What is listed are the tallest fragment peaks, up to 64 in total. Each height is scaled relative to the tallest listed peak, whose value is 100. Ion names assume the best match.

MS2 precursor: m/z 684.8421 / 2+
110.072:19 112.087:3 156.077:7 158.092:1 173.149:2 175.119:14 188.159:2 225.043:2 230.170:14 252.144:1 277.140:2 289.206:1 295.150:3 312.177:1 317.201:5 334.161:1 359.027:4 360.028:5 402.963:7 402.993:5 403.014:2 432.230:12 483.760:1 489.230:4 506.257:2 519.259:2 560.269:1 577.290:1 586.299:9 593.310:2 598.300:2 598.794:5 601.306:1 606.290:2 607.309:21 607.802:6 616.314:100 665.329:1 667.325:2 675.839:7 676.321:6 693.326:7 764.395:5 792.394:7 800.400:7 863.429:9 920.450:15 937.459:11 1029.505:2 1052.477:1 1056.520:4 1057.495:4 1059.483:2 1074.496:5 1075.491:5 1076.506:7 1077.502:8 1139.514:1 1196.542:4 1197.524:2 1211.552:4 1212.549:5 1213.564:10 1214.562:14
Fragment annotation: {"y1": 156.077, "y2": 312.177, "y4": 506.257, "y5": 577.290, "y9": 937.459, "y10": 1052.477, "b1": 317.201, "b2": 432.230, "b3": 519.259, "b4": 606.290, "b5": 693.326, "b6": 792.394, "b7": 863.429, "b8": 920.450, "b9": 1057.495, "b10++": 607.309, "y2-NH3": 295.150, "y4-NH3": 489.230, "y5-NH3": 560.269, "b10-H2O++": 598.300, "b10-NH3++": 598.794, "a1": 289.206, "a5": 665.329, "a6": 764.395, "precursor-H2O++": 675.839, "precursor-NH3++": 676.321, "imm H": 110.072, "imm R-NH3": 112.087, "intact tag": 230.170}
Proposed peptide: (tmt)-SDSSSVAGHRH (0.99)
Theoretical neutral mass: 1367.6745 Da; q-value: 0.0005; Protein: alpha-1,2-Mannosidase (Man1c1, A0A8I5ZVG8); Protein positions: 645-655; Order taken from the database: none

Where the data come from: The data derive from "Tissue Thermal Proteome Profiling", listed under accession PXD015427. The biological material was derived from Rattus norvegicus. Digestion was done with trypsin. These are HCD spectra acquired on Q Exactive.